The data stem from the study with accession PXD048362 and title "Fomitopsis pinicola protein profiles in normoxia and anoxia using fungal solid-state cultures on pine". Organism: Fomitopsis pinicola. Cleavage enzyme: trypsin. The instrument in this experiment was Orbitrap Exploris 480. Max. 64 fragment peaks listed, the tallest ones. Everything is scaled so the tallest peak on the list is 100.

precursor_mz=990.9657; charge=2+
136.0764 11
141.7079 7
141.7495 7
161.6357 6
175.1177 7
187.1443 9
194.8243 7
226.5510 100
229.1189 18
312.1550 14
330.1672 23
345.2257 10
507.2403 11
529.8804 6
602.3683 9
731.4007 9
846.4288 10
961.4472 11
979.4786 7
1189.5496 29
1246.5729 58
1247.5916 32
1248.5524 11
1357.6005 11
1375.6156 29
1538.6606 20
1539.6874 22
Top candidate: VETLYEGPMDDESAVGIR
Confidence in the match: 0.99
Elemental formula: C84H133N21O32S | Monoisotopic mass: 1979.9146 Da | Precursor error: +1.1 ppm | Cleavages seen: 12 of 17 | Source protein: Elongation factor 2 (FOMPIDRAFT_1023239, S8E972) | Residues: 353-370 | Observed mass: 1979.917 Da | Stretches of unproven order: V1-E2, P8-M9, S13-V15, G16-I17
Fragment ions: 175.1177 -> y1; 345.2257 -> y3; 602.3683 -> y6; 731.4007 -> y7; 846.4288 -> y8; 961.4472 -> y9; 1189.5496 -> y11; 1246.5729 -> y12; 1375.6156 -> y13; 1538.6606 -> y14; 229.1189 -> b2; 330.1672 -> b3; 1357.6005 -> y13-H2O; 312.1550 -> b3-H2O; 136.0764 -> imm(Y)